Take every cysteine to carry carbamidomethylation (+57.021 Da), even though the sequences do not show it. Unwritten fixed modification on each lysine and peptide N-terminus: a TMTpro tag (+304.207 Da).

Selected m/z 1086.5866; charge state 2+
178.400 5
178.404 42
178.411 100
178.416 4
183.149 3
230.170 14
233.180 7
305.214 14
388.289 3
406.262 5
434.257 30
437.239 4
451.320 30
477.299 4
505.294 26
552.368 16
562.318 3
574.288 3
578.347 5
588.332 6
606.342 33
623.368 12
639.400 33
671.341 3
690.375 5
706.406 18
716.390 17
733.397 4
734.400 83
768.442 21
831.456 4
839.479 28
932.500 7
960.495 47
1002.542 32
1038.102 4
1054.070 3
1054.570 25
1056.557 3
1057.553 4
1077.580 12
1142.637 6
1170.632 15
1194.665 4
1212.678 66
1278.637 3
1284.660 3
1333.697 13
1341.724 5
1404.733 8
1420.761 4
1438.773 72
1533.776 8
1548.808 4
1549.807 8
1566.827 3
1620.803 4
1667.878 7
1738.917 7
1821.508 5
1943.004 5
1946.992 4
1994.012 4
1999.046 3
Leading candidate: EATQPEPIYAESTK (confident, 99%)
Mods: only the fixed ones; Molecular formula: C84[13C]14H156N18[15N]4O32; Mass error: -0.9 ppm; Matched intensity: 73%; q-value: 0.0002; From protein: Inactive tyrosine-protein kinase PRAG1 (PRAG1, Q86YV5); Location: 405-418; Protein's organism: Homo sapiens; Residues whose order the peaks leave open: none
Ions assigned: y1 at 451.320, y2 at 552.368, y3 at 639.400, y4 at 768.442, y5 at 839.479, y6 at 1002.542, y8 at 1212.678, y9 at 1341.724, y10 at 1438.773, y11 at 1566.827, y12 at 1667.878, y13 at 1738.917, b1 at 434.257, b2 at 505.294, b3 at 606.342, b4 at 734.400, b5 at 831.456, b6 at 960.495, b7 at 1057.553, b8 at 1170.632, b9 at 1333.697, b10 at 1404.733, b11 at 1533.776, b12 at 1620.803, y8-H2O at 1194.665, y10-H2O at 1420.761, y11-NH3 at 1549.807, b3-H2O at 588.332, b4-H2O at 716.390, a1 at 406.262, a2 at 477.299, a3 at 578.347, a4 at 706.406, a6 at 932.500, a8 at 1142.637, parent-H2O++ at 1077.580, int(PEPI) at 437.239, int(PIYAE) at 574.288, int(PEPIYA) at 671.341, intact tag at 305.214

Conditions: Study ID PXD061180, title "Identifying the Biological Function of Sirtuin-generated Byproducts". The sample under study is from Homo sapiens. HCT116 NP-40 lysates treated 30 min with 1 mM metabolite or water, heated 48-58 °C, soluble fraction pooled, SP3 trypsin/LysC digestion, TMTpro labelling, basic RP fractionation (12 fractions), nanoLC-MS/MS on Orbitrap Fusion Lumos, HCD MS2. Recorded for this sample: strain: HCT116; material: cell lysate; extract: soluble fraction after 48-58 °C heat gradient; multiplexed treatments: water control, O-acetyl-ADP-ribose, ADP-ribose, nicotinamide, NAD, AMP (1 mM each). The peptides result from digestion with trypsin. MS2 spectra: HCD, acquired on Orbitrap Fusion Lumos.